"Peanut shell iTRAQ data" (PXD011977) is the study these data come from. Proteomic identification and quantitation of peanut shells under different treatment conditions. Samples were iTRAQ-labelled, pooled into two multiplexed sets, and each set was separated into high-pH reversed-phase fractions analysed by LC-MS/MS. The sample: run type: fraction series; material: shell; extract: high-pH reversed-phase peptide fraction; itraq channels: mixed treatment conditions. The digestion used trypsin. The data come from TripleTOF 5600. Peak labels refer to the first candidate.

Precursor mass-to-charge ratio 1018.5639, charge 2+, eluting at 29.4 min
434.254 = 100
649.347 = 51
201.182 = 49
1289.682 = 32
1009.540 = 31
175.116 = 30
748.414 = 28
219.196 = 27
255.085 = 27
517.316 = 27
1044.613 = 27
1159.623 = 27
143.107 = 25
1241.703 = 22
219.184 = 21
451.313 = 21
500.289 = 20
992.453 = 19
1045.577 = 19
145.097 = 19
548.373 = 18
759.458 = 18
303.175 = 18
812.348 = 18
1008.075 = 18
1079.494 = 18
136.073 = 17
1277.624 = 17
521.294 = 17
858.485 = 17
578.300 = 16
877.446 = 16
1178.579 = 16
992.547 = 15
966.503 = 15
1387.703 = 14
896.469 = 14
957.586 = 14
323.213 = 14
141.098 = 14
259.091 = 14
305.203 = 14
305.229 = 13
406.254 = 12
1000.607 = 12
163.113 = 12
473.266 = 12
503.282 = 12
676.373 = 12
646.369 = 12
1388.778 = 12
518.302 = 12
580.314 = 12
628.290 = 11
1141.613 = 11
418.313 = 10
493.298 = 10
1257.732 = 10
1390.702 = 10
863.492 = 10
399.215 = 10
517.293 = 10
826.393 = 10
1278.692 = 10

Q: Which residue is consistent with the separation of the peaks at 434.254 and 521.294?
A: Here the gap is 87.040, a match for serine (S) with its residue mass of 87.032.

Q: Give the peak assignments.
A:
m/z 175.116: y1 +R
m/z 303.175: y2 +Q
m/z 517.316: y4 +TL
m/z 957.586: y8
m/z 1044.613: y9 +S
m/z 1159.623: y10 +D
m/z 580.314: y10++
m/z 434.254: b1 +[iTRAQ8plex]-E
m/z 521.294: b2 +S
m/z 578.300: b3 +G
m/z 649.347: b4 +A
m/z 748.414: b5 +V
m/z 877.446: b6 +E
m/z 1178.579: b9 +DSV
m/z 500.289: y4-NH3
m/z 1141.613: y10-H2O
m/z 503.282: b2-H2O
m/z 406.254: a1
m/z 493.298: a2
m/z 1009.540: precursor-H2O++

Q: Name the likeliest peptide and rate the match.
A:
1. [iTRAQ8plex]-ESGAVEDSVVLETLQR (prob. 0.99)